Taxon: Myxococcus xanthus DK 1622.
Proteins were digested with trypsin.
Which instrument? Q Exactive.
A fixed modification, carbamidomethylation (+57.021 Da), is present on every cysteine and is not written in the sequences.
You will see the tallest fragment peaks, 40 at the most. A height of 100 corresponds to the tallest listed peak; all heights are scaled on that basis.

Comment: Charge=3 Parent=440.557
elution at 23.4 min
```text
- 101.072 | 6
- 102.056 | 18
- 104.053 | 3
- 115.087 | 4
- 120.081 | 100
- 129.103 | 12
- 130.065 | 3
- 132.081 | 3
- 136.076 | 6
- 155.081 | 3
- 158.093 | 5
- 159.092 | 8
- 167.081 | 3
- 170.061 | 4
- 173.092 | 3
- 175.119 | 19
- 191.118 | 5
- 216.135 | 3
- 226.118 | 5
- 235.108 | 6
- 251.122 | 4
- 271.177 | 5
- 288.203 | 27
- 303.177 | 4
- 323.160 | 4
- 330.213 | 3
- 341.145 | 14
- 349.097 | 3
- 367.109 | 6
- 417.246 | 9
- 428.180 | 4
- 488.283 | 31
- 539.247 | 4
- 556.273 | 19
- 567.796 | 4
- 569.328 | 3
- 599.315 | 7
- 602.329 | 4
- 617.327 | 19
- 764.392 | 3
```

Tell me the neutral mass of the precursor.
1318.649 Da, the result of (m/z minus 1.00728) times 3.

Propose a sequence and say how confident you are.
KSPQDFEAELR
Confidence: confident

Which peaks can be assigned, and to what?
101.072,imm(Q)
102.056,imm(E)
120.081,imm(F)
158.093,y1-17
175.119,y1
216.135,b2
226.118,int(PQ)
271.177,y2-17
288.203,y2
341.145,int(PQD)
417.246,y3
428.180,int(SPQD)
488.283,y4
539.247,b5-17
556.273,b5
599.315,y5-18
617.327,y5
764.392,y6

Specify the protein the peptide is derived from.
Periplasmic chaperone PpiD (MXAN_2644, Q1D910), residues 150 to 160.

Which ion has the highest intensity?
For m/z 120.081, the assignment is imm(F): the immonium ion of phenylalanine.

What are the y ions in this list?
y1, y2, y3, y4, y5 and y6.